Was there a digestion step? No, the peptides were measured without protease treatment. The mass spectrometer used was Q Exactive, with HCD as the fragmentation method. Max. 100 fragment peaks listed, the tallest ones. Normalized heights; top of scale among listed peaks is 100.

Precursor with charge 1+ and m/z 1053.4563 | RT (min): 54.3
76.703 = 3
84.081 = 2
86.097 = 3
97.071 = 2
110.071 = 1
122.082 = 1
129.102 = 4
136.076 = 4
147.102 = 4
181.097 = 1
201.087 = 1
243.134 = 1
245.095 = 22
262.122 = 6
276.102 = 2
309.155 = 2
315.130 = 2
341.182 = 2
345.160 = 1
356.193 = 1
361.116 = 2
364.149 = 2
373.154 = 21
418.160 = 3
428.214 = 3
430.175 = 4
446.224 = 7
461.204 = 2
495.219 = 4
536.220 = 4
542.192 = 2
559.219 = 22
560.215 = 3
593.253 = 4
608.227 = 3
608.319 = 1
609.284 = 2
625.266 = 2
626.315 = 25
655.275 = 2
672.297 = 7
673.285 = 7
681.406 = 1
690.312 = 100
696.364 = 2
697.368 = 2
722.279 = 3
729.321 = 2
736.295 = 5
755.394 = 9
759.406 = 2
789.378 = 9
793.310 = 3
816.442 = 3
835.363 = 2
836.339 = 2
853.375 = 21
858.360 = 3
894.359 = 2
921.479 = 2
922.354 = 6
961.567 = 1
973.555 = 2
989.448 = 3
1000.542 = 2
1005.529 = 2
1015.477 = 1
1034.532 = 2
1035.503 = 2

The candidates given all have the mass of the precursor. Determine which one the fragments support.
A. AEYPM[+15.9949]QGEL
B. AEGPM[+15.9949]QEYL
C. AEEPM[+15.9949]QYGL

It is A, AEYPM[+15.9949]QGEL. Match counts for b and y ions: 11 for A, 3 for B and 3 for C.

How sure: 99%
Matched peaks: [(86.097, "imm(L/I)"), (136.076, "imm(Y)"), (201.087, "b2"), (243.134, "y2-H2O"), (245.095, "internal PM[+15.9949]"), (276.102, "internal M[+15.9949]Q"), (315.130, "internal QGE"), (364.149, "b3"), (373.154, "internal PM[+15.9949]Q"), (428.214, "y4-H2O"), (430.175, "internal PM[+15.9949]QG"), (446.224, "y4"), (461.204, "b4"), (536.220, "internal YPM[+15.9949]Q"), (559.219, "internal PM[+15.9949]QGE"), (593.253, "y5"), (608.227, "b5"), (626.315, "y6-CH4SO"), (672.297, "y6-H2O"), (673.285, "y6-NH3"), (690.312, "y6"), (729.321, "b7-CH4SO"), (736.295, "b6"), (789.378, "y7-CH4SO"), (793.310, "b7"), (835.363, "y7-H2O"), (836.339, "y7-NH3"), (853.375, "y7"), (858.360, "b8-CH4SO"), (894.359, "a8"), (922.354, "b8")]